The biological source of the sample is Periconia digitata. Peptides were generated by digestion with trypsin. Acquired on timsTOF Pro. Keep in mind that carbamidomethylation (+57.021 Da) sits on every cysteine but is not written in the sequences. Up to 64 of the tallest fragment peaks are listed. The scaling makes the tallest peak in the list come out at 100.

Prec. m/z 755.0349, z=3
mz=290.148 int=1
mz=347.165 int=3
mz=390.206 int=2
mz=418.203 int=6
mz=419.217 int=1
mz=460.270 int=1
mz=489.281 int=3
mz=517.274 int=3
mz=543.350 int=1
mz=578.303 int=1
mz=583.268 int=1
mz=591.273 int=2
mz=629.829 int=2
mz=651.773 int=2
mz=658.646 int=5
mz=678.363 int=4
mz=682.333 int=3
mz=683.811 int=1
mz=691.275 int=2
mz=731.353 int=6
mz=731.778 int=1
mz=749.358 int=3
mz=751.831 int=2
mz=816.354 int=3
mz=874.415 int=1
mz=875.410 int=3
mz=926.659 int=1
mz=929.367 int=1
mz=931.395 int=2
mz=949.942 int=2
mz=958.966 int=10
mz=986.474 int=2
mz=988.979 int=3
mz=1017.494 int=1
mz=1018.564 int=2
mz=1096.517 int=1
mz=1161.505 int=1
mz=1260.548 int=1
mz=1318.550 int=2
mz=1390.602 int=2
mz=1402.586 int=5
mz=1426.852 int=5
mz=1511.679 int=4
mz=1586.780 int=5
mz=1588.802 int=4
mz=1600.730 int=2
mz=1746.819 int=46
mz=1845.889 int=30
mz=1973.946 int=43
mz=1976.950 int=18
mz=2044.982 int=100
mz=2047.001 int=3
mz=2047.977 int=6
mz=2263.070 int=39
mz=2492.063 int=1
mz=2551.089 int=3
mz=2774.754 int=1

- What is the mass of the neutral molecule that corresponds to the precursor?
  That works out to 2262.083 Da: (m/z − 1.00728) × 3.

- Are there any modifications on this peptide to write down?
  No, there is none to report.

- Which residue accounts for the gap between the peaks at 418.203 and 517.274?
  The step is 99.071; valine (V) has residue mass 99.068 and matches it.

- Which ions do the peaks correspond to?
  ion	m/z
y4	460.27
y10	1018.56
y11++	578.30
y13++	678.36
y15	1586.78
y16	1746.82
y17	1845.89
y18++	958.97
y19	1973.95
y20	2044.98
y20+++	682.33
y21++	1096.52
y21+++	731.35
b3	290.15
b4	347.17
b5	418.20
b6	517.27
b13++	651.77
y18-H2O++	949.94
a6	489.28
precursor-NH3+++	749.36

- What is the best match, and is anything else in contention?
  AFAGAVCCAVTHGGFTPVDVVK (prob. 0.99)